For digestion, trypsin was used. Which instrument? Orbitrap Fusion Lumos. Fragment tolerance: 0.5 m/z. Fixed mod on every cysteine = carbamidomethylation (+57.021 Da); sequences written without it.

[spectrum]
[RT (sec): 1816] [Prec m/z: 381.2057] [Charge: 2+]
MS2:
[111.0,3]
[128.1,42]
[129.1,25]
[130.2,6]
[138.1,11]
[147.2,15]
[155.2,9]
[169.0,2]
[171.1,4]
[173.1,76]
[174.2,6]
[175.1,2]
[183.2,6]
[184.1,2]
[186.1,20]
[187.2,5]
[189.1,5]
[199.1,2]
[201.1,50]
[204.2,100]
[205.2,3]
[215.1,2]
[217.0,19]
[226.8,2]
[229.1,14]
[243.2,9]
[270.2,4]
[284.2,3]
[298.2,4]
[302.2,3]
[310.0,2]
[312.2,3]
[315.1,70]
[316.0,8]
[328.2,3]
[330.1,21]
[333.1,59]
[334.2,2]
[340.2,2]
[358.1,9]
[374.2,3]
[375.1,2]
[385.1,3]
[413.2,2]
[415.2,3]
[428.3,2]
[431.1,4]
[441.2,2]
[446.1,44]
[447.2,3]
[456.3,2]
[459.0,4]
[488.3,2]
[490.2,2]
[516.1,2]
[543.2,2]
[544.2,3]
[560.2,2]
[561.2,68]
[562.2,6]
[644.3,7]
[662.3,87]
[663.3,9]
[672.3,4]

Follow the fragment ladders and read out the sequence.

Precursor m/z = 381.2057, charge = 2+, neutral mass = 760.397 Da.

y series, C-terminal residue first, counted from water plus a proton (19.018):
y1 147.2: +128.2 = K/Q
y2 204.2: +57.0 = G
y3 333.1: +128.9 = E
y4 446.1: +113.0 = L/I
y5 561.2: +115.1 = D
y6 662.3: +101.1 = T
Gap from the last y ion to MH+: 99.1 = V

Answer: the peptide is VTDIEGK, with calculated mass 760.397 Da. The mass differences alone cannot distinguish L from I or K from Q.

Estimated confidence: very high
Peak annotations: 147.2 (y1); 173.1 (a2); 183.2 (b2-H2O); 186.1 (y2-H2O); 201.1 (b2); 204.2 (y2); 298.2 (b3-H2O); 333.1 (y3); 446.1 (y4); 447.2 (y4+i); 543.2 (y5-H2O); 544.2 (y5-NH3); 561.2 (y5); 562.2 (y5+i); 644.3 (y6-H2O); 662.3 (y6); 663.3 (y6+i)